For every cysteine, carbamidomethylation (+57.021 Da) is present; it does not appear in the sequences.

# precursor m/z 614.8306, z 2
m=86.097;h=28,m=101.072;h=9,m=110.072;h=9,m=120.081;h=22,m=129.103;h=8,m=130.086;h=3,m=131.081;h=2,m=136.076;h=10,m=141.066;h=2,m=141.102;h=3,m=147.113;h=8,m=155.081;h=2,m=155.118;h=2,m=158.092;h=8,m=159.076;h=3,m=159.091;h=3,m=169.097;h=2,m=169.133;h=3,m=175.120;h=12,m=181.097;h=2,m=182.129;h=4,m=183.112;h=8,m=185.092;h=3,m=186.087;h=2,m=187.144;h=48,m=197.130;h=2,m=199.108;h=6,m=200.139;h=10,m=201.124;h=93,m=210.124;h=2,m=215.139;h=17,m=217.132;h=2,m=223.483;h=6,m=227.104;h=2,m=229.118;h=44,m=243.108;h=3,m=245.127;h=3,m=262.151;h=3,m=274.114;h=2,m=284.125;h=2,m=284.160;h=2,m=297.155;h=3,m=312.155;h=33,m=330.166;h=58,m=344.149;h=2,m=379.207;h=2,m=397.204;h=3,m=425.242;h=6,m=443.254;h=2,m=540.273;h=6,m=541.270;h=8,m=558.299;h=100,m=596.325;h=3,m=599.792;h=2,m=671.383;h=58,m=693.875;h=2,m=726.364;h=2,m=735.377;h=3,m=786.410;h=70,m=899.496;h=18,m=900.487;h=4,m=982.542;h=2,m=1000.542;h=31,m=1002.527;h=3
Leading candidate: DITLDLPAQSR
Conf.: high, 99%
Also possible: none
Mods: none
Monoisotopic mass: 1227.6459 Da
Precursor mass error: +0.6 ppm
Share of listed intensity explained: 80%
Bonds covered: 7 of 10
Residues whose order the peaks leave open: D1-I2, P7-Q9
Marked peaks: 175.120 [y1], 262.151 [y2], 558.299 [y5], 671.383 [y6], 786.410 [y7], 899.496 [y8], 1000.542 [y9], 229.118 [b2], 330.166 [b3], 443.254 [b4], 158.092 [y1-NH3], 245.127 [y2-NH3], 541.270 [y5-NH3], 312.155 [b3-H2O], 425.242 [b4-H2O], 201.124 [a2], 141.102 [internal PA-CO], 169.097 [internal PA], 187.144 [internal IT-CO], 197.130 [internal IT-H2O], 215.139 [internal IT], 297.155 [internal PAQ], 86.097 [L/I immonium], 101.072 [Q immonium]

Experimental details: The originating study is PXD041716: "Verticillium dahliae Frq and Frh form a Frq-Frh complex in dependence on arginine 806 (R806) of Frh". The biological source of the sample is Verticillium dahliae JR2. The study tests whether the clock proteins Frq and Frh of the plant pathogenic fungus Verticillium dahliae form a complex, and whether this depends on arginine 806 of Frh. GFP pull-downs from strains expressing Frh-GFP or Frh(R806H)-GFP were compared with a wild-type control carrying free GFP, in three biological replicates. The protein sample was treated with trypsin for digestion. Mass spectrometer: Q Exactive HF. Multiply charged fragments may be listed at their singly charged m/z, since the data were charge-deconvoluted.